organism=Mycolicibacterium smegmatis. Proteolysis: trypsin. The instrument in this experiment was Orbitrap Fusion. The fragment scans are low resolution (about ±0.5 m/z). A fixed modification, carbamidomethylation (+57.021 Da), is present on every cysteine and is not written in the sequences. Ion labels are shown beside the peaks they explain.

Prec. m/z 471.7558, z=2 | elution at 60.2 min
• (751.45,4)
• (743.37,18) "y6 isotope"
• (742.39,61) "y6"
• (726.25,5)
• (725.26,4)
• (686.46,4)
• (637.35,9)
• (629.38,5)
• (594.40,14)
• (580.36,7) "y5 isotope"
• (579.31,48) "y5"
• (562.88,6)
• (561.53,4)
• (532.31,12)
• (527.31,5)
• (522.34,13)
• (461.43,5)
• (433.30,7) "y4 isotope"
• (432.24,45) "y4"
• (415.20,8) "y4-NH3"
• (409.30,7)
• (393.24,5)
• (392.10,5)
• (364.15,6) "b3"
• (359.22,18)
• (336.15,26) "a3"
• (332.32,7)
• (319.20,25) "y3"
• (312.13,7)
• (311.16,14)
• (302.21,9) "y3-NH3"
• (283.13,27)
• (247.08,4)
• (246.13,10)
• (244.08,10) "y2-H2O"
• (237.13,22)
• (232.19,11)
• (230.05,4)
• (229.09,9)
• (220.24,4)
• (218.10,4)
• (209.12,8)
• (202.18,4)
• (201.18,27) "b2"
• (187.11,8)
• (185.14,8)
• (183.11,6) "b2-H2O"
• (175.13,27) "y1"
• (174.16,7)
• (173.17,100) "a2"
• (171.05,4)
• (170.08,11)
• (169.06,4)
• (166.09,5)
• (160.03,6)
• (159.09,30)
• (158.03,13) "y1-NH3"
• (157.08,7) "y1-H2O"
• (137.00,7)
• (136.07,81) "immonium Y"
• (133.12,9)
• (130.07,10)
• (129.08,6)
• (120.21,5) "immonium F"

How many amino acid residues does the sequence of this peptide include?
It contains 8 residues.

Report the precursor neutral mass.
With 1.00728 as the proton mass, (m/z − 1.00728) × 2 = 941.497 Da.

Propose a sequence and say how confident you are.
#1 SLYFLGSR (0.99)

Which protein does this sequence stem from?
MurNAc-LAA domain-containing protein (MSMEI_6744, I7FPF9), residues 161 to 168; number of other genes with the same peptide: 1.

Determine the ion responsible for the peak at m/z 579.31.
Identity of m/z 579.31: y5 - the last 5 residues (FLGSR), charge 1+.